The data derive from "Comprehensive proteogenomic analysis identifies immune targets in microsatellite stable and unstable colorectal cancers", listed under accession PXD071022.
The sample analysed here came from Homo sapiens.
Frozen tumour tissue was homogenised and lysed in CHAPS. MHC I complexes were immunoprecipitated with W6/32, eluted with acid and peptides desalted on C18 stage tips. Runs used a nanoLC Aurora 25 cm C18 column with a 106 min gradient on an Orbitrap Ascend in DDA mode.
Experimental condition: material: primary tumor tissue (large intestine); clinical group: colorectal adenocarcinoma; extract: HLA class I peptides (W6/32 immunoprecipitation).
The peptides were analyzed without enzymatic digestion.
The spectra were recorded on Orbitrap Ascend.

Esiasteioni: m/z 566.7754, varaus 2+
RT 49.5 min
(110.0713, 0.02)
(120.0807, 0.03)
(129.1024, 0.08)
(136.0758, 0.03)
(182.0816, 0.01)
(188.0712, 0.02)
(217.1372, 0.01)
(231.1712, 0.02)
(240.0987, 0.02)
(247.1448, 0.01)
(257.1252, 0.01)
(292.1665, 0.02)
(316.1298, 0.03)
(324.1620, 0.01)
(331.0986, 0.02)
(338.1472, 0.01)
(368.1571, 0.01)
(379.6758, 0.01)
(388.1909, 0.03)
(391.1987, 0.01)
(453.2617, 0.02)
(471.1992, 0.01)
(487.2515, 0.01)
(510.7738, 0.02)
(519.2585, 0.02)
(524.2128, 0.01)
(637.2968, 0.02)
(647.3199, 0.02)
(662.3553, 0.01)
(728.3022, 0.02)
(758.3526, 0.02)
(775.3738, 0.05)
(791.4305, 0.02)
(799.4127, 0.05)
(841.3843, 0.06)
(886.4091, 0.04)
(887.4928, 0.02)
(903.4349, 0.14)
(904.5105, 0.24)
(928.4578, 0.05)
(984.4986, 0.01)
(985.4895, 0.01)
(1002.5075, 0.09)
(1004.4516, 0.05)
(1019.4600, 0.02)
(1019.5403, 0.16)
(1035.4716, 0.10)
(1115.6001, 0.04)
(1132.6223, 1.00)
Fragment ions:
471.1992	y3
728.3022	y6
841.3843	y7
1004.4516	y8
292.1665	b2
662.3553	b6
799.4127	b7
928.4578	b8
316.1298	y2-H2O
110.0713	imm H
136.0758	imm Y
Suggested sequence: KYLGEAHEW
Certainty: 90%
PTMs: none
Formula: C53H73N13O15
Monoisotopic mass: 1131.5349 Da
Mass error: +1.2 ppm
Share of listed intensity explained: 13%
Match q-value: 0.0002
Species: Homo sapiens